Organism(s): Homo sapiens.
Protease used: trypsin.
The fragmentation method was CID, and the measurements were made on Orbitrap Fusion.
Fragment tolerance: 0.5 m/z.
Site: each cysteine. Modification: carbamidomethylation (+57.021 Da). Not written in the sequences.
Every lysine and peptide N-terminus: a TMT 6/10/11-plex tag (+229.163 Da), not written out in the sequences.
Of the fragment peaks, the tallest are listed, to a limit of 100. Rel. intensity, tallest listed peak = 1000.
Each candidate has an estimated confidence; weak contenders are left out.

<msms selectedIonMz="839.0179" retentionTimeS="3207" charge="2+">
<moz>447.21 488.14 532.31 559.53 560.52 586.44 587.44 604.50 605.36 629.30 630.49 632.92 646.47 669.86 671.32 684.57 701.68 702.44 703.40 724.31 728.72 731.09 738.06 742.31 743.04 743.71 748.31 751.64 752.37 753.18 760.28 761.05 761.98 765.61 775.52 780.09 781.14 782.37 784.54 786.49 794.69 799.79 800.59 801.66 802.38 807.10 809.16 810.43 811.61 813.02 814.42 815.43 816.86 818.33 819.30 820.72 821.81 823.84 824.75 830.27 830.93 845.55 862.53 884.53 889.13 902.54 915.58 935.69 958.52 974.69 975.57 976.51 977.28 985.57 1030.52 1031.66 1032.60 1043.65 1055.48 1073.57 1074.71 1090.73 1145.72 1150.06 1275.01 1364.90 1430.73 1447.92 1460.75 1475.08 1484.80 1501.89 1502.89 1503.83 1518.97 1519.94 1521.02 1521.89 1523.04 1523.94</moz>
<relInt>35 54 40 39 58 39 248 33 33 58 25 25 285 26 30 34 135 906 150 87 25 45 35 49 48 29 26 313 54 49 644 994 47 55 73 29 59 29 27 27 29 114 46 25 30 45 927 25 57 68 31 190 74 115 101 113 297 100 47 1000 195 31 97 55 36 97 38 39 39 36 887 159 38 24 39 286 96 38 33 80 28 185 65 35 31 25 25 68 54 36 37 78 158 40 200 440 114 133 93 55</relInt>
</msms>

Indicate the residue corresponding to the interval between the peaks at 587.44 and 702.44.
That is a gap of 115.00, so it matches aspartate (D) (residue mass 115.03).

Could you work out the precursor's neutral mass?
Subtract 1.00728 from the m/z and multiply the result by 2: 1676.021 Da.

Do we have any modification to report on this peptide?
Negative.

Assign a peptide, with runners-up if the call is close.
#1 KDISENKR (firm)

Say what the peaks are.
532.31: y2; 559.53: a1; 587.44: b1; 646.47: y3; 702.44: b2; 703.40: b2 iso1; 775.52: y4; 815.43: b3; 830.27: parent-H2O(2+); 845.55: y5-NH3; 862.53: y5; 884.53: b4-H2O; 902.54: b4; 958.52: y6-NH3; 975.57: y6; 976.51: y6 iso1; 1031.66: b5; 1032.60: b5 iso1; 1073.57: y7-NH3; 1074.71: y7-NH3 iso1; 1090.73: y7; 1145.72: b6; 1502.89: b7; 1503.83: b7 iso1

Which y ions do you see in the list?
y2, y3, y4, y5, y6 and y7.

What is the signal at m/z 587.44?
The ion b1 accounts for m/z 587.44: the first residue (K), charge 1+.